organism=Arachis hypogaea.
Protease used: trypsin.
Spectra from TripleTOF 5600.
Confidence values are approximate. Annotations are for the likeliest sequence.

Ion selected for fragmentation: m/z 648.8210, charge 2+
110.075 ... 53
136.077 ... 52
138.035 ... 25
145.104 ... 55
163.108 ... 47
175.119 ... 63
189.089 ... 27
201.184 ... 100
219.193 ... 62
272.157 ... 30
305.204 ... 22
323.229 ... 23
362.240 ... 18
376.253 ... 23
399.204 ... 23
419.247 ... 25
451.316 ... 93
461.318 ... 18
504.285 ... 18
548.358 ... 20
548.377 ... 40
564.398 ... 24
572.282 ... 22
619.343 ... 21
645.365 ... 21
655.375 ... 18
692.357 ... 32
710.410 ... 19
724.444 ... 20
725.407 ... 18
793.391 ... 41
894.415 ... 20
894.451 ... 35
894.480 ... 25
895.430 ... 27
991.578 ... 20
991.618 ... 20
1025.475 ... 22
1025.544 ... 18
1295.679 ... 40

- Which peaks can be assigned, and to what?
  175.119 y1, 272.157 b3, 504.285 y4, 692.357 y6, 793.391 b8, 894.415 b9, 894.451 y8, 1025.475 y9

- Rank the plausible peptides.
  SALMTTSTTLDR (confident, 99%)

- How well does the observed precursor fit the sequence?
  Calculation gives m/z 648.8268, hence an error of -9.0 ppm.